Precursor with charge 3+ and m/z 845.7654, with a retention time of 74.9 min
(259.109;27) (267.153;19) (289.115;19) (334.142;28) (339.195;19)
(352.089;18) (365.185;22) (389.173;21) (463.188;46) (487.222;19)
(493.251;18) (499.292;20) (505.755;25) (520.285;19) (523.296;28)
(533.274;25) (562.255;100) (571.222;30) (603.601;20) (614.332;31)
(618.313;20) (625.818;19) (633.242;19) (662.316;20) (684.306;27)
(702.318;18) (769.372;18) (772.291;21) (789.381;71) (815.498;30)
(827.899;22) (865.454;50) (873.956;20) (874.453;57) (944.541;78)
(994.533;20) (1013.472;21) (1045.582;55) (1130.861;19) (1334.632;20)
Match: DAFEVQVPSMGESITEGTIANVLK [probable, 90%]
Mods: none
Formula: C110H179N27O39S
Theoretical neutral mass: 2534.2574 Da
Precursor error: +6.7 ppm
Matched intensity: 43%
Protein: dihydrolipoyllysine-residue succinyltransferase (CHLRE_07g343700v5, A8ITS8)
Peptide ends: one end was not made by the enzyme
Stretches of unproven order: D1-F3, Q6-V7, P8-I14, G17-K24
Matched peaks: 334.142 b3 | 463.188 b4 | 523.296 y10(2+) | 562.255 b5 | 789.381 b7 | 815.498 y8 | 865.454 y17-NH3(2+) | 873.956 y17(2+) | 944.541 y9 | 1045.582 y10

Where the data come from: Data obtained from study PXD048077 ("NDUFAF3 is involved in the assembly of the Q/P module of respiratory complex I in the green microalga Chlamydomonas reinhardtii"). The sample was taken from Chlamydomonas reinhardtii. Recorded for this sample: material: purified mitochondria; extract: immunoprecipitation eluate. Protease used: trypsin. The instrument in this experiment was Q Exactive.